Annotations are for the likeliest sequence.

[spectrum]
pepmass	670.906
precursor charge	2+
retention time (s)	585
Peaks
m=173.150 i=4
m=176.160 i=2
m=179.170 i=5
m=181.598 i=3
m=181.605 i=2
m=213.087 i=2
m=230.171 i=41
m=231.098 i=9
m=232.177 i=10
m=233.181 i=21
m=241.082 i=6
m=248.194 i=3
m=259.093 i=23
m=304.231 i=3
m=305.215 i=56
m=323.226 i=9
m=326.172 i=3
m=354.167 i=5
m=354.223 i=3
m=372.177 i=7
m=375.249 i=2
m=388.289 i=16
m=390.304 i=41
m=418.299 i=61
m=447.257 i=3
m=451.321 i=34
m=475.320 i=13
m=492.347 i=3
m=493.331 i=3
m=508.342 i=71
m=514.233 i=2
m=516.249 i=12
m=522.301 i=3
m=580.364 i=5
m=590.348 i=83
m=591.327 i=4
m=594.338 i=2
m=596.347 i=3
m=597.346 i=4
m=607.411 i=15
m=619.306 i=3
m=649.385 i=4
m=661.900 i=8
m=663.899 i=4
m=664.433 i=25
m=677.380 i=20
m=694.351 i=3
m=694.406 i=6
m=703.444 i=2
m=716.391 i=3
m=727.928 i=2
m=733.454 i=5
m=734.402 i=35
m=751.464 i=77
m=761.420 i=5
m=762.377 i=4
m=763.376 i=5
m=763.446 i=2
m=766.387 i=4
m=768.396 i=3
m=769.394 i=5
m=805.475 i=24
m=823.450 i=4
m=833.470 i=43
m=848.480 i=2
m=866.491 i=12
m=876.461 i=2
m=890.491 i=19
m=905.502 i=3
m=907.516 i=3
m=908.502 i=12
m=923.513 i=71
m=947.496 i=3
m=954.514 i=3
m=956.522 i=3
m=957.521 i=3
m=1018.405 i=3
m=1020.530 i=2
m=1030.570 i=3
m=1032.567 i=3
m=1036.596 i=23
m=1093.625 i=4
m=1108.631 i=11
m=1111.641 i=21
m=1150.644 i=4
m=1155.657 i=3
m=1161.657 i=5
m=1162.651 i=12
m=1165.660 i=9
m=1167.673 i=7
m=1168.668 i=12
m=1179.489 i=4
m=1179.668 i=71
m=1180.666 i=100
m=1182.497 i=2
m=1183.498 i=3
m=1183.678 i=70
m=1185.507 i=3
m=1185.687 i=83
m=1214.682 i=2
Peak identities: y1 +K(tmtpro) = 451.321 | y2 +G = 508.342 | y3 +V = 607.411 | y4 +G = 664.433 | y5 +S = 751.464 | y6 +D = 866.491 | y7 +G = 923.513 | b1 +(tmtpro)-I = 418.299 | b2 +G = 475.320 | b3 +D = 590.348 | b4 +S = 677.380 | b5 +G = 734.402 | b6 +V = 833.470 | b7 +G = 890.491 | y5-H2O = 733.454 | y6-H2O = 848.480 | y7-H2O = 905.502 | b5-H2O = 716.391 | a1 = 390.304 | a4 = 649.385 | a6 = 805.475 | precursor-H2O(2+) = 661.900 | cleaved tag = 305.215
Proposed peptide: (tmtpro)-IGDSGVGK(tmtpro) [70%]; alternatively (tmtpro)-LGDSGVGK(tmtpro) [30%]
Mass alone cannot separate the I and L versions.

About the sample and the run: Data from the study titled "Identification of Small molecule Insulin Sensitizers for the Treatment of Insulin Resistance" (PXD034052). Source organism: Mus musculus. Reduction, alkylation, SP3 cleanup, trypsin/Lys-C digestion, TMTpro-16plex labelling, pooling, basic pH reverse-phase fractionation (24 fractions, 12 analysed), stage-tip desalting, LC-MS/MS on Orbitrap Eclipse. Sample conditions: multiplex: pooled TMTpro-16plex channels of mixed experimental conditions. Digested with trypsin. Acquisition: HCD on Orbitrap Eclipse.